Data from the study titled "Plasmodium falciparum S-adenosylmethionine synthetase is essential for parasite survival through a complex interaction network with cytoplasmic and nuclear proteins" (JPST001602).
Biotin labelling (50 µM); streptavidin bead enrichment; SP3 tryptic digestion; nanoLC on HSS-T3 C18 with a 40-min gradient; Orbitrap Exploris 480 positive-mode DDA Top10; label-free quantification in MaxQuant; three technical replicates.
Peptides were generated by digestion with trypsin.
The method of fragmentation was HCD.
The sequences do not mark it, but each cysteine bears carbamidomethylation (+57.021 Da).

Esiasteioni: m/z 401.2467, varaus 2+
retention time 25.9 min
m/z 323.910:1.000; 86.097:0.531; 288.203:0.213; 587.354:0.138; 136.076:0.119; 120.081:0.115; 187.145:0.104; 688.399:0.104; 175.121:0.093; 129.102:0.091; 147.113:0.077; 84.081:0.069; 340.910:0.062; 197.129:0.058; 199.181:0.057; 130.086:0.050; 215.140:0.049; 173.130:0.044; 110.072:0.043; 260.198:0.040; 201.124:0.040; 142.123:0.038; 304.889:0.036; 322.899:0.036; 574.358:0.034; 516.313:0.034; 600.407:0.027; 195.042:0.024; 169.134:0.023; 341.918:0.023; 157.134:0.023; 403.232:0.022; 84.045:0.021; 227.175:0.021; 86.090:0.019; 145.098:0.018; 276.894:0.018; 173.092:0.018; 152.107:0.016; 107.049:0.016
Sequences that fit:
1) LTALDIR: 0.99
PTMs: none | Calculated mass: 800.4756 Da | Intensity explained: 38% | Backbone bonds with an ion: 6 of 6 | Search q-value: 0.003 | Observed mass: 800.479 Da | Order taken from the database: none
Fragment matches: 86.097 -> imm(L/I) | 175.121 -> y1 | 187.145 -> a2 | 197.129 -> b2-H2O | 215.140 -> b2 | 288.203 -> y2 | 403.232 -> y3 | 516.313 -> y4 | 587.354 -> y5 | 688.399 -> y6